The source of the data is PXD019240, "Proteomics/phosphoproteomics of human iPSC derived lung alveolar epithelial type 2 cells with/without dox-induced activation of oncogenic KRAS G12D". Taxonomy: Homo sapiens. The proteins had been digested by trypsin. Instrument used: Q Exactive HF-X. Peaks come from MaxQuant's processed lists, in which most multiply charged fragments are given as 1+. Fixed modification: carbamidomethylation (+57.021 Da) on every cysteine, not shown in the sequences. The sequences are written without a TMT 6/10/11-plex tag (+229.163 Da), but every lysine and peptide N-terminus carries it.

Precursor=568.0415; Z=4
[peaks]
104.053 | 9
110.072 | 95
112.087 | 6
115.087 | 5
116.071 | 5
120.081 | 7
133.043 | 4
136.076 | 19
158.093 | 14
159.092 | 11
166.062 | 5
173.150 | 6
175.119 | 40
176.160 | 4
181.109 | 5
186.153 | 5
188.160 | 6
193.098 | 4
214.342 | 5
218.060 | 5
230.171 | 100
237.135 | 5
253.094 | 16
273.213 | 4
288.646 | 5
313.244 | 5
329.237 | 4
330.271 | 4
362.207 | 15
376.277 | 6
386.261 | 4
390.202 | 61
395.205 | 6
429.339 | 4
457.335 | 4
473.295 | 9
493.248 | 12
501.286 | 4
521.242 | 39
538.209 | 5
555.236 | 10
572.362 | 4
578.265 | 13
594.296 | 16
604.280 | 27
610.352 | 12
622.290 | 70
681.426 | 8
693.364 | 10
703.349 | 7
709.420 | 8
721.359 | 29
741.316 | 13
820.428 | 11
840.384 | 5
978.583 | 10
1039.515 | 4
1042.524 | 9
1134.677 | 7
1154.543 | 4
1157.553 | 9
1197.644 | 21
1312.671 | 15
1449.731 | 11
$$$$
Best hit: CMTVVHDKVWCGYR, probability 99%
Modified residues: only the fixed ones | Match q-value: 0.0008 | Species: Homo sapiens | Precursor neutral mass: 2268.137 Da
Peaks accounted for: 104.053 [immonium M]; 110.072 [immonium H]; 112.087 [immonium R-NH3]; 133.043 [immonium C(cam)]; 136.076 [immonium Y]; 158.093 [y1-NH3]; 159.092 [immonium W]; 175.119 [y1]; 218.060 [int CG]; 230.171 [cleaved tag]; 237.135 [int VH]; 253.094 [int HD]; 362.207 [a1]; 390.202 [b1]; 395.205 [y3]; 429.339 [int KV-CO]; 457.335 [int KV]; 473.295 [int DK]; 493.248 [a2]; 521.242 [b2]; 538.209 [y4-NH3]; 555.236 [y4]; 572.362 [int DKV]; 594.296 [a3]; 604.280 [b3-H2O]; 610.352 [int HDK]; 622.290 [b3]; 693.364 [a4]; 703.349 [b4-H2O]; 709.420 [int VHDK]; 721.359 [b4]; 741.316 [y5]; 820.428 [b5]; 840.384 [y6]; 1039.515 [b13-NH3++]; 1197.644 [y7]; 1312.671 [y8]; 1449.731 [y9]